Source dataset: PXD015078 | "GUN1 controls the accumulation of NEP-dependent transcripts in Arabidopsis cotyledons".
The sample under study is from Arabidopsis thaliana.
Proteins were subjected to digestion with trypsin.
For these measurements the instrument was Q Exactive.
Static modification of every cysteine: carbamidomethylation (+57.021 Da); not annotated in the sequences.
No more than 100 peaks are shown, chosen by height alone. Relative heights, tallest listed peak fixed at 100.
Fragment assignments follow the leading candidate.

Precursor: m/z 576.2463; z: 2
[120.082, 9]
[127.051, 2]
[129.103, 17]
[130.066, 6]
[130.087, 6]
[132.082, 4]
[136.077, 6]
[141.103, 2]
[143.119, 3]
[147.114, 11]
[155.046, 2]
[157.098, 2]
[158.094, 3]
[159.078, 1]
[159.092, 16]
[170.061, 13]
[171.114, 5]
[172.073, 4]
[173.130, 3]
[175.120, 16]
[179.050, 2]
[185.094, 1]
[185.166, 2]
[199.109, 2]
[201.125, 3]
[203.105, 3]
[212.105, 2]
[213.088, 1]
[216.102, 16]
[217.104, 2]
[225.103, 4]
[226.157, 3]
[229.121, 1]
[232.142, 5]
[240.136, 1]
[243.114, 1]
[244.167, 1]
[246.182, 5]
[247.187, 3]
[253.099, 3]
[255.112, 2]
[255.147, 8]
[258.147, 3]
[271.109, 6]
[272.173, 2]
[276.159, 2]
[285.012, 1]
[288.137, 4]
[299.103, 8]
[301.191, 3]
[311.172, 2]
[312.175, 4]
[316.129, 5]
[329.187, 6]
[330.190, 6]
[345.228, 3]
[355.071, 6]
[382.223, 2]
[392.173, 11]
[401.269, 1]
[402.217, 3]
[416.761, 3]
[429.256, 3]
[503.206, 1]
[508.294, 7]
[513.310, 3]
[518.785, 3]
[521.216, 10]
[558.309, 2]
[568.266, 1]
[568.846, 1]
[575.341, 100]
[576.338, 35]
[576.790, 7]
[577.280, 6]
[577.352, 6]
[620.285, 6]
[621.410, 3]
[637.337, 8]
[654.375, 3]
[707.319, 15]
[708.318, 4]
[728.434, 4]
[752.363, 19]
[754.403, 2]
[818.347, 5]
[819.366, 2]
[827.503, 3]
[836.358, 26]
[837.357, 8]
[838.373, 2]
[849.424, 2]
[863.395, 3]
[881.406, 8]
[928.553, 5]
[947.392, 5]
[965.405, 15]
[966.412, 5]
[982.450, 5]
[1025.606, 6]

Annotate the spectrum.
- y1 +R, 175.120
- y3 +GC, 392.173
- y4 +E, 521.216
- y5 +V, 620.285
- y6 +S, 707.319
- y7 +E, 836.358
- y8 +E, 965.405
- b2 +WE, 316.129
- y1-NH3, 158.094
- y4-H2O, 503.206
- y7-H2O, 818.347
- y8-H2O, 947.392
- a2, 288.137
- imm(W), 159.092
- y6 iso1, 708.318
- y7 iso1, 837.357
- y8 iso1, 966.412

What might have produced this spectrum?
WEESVEGCR (very high)

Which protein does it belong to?
Phosphoglycerate mutase family protein (At3g60450, A0A1I9LN21), residues 201 to 209; number of other genes with the same peptide: 2.

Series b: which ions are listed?
b2.

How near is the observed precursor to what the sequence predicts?
Compared with the calculated m/z (576.2429), the error amounts to +5.8 ppm.

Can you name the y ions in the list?
y1, y3, y4, y5, y6, y7 and y8.